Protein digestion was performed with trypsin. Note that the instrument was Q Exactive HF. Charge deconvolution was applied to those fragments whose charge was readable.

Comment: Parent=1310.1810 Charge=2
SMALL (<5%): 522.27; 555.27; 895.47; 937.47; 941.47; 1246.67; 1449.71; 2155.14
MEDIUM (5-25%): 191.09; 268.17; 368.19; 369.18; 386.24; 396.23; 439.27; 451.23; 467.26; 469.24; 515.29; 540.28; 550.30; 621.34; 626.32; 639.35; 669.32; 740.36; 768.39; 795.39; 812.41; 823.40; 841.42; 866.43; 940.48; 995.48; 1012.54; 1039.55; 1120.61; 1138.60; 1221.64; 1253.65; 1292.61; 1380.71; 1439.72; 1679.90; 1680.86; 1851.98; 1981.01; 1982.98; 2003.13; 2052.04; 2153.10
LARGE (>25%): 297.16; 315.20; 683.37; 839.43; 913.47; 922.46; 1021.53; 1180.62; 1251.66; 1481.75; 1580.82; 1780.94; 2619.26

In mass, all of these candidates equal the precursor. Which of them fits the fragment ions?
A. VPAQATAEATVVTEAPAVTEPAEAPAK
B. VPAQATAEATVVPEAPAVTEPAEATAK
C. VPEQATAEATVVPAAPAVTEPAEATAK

Candidate A. Matched b and y ions per candidate: 28 for A, 17 for B and 1 for C.

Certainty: very high
Interpreted peaks:
m/z 268.17: b3
m/z 297.16: PAQ internal
m/z 315.20: y3
m/z 368.19: PAQA internal
m/z 369.18: EAPA internal
m/z 386.24: y4
m/z 396.23: b4
m/z 439.27: a5
m/z 467.26: b5
m/z 469.24: PAQAT internal
m/z 515.29: y5
m/z 540.28: PAQATA internal
m/z 550.30: b6-H2O
m/z 621.34: b7-H2O
m/z 639.35: b7
m/z 683.37: y7
m/z 768.39: b8
m/z 795.39: y8-NH3
m/z 812.41: y8
m/z 839.43: b9
m/z 895.47: y9-H2O
m/z 913.47: y9
m/z 922.46: b10-H2O
m/z 940.48: b10
m/z 1012.54: y10
m/z 1021.53: b11-H2O
m/z 1039.55: b11
m/z 1120.61: b12-H2O
m/z 1138.60: b12
m/z 1180.62: y12
m/z 1221.64: b13-H2O
m/z 1251.66: y13
m/z 1380.71: y14
m/z 1439.72: b15
m/z 1481.75: y15
m/z 1580.82: y16
m/z 1679.90: y17
m/z 1780.94: y18
m/z 1851.98: y19
m/z 1981.01: y20
m/z 2052.04: y21
m/z 2153.10: y22